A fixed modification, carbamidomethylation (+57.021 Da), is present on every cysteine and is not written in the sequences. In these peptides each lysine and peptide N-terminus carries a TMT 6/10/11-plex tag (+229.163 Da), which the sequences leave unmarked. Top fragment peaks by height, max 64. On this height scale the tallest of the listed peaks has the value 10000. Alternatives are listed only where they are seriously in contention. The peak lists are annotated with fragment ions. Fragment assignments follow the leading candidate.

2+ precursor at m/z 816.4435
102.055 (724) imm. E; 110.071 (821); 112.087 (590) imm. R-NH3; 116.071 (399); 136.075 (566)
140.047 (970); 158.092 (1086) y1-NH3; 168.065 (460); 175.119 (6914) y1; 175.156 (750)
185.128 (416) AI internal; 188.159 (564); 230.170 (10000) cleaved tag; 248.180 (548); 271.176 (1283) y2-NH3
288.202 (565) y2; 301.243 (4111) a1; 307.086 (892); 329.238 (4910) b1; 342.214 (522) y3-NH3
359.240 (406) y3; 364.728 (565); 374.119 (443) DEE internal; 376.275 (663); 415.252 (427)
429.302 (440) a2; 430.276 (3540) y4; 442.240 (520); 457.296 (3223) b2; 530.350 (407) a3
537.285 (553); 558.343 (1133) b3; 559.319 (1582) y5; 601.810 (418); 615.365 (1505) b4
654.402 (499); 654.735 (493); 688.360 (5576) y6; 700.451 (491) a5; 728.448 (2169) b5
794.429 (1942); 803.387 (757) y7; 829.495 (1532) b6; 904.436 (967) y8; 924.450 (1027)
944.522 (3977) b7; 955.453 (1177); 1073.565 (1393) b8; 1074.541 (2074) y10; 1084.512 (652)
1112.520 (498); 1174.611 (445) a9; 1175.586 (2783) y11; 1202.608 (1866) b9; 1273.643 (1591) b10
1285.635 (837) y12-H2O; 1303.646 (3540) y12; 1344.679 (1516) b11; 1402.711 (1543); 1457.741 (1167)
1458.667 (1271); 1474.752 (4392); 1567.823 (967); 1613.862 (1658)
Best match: VQTGLTDEEAAIR 0.99
Mods: only the fixed ones
Calculated monoisotopic mass: 1630.8729 Da
Explained intensity: 74%
Cleavages seen: 12 of 12
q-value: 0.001
Source protein: Sodium/potassium-transporting ATPase subunit alpha (NEMVEDRAFT_v1g186331, A7S6M1)

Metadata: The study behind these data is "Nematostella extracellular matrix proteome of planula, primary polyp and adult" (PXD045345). Sample from Nematostella vectensis. Sample conditions: material: decellularized mesoglea (extracellular matrix). The enzyme used for digestion was trypsin. These spectra were measured on Q Exactive.